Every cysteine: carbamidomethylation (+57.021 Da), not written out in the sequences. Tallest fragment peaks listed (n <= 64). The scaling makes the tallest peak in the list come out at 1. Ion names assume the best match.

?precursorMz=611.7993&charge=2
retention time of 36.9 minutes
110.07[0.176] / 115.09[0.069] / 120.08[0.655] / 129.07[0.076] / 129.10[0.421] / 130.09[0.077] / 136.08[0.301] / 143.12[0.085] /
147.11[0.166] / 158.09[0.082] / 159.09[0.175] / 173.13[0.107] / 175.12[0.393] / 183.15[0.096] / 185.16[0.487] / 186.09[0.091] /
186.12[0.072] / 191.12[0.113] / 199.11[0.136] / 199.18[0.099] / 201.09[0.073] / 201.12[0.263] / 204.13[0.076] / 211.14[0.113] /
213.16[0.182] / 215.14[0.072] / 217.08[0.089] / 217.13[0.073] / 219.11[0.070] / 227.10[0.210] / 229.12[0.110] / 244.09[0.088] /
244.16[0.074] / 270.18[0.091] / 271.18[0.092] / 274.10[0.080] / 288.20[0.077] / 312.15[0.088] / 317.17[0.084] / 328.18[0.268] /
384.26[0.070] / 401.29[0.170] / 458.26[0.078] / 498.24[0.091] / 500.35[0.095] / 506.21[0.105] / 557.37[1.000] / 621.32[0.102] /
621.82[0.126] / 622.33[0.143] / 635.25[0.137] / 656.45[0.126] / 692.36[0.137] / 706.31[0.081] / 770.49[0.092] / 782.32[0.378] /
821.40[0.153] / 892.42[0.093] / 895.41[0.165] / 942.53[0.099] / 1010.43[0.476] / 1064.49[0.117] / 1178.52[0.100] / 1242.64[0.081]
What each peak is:
m/z 120.08: imm. F
m/z 158.09: y1-NH3
m/z 175.12: y1
m/z 185.16: a2
m/z 213.16: b2
m/z 328.18: b3
m/z 506.21: y4
m/z 635.25: y5
m/z 782.32: y6
m/z 895.41: y7
m/z 1010.43: y8
Shortlist:
1. VLDIFENCGR: confident
Calculated monoisotopic mass: 1221.5812 Da
Matched intensity: 32%
Backbone bonds with an ion: 6 of 9
Measured neutral mass: 1221.584 Da
Order taken from the database: V1-L2, N7-G9

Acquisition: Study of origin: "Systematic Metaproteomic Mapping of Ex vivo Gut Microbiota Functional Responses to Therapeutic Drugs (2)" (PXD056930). Experimental condition: organism: human gut metagenome; material: feces (ex vivo cultured gut microbiota). The sample was digested using trypsin. Acquisition details: instrument Orbitrap Exploris 480, fragmentation HCD.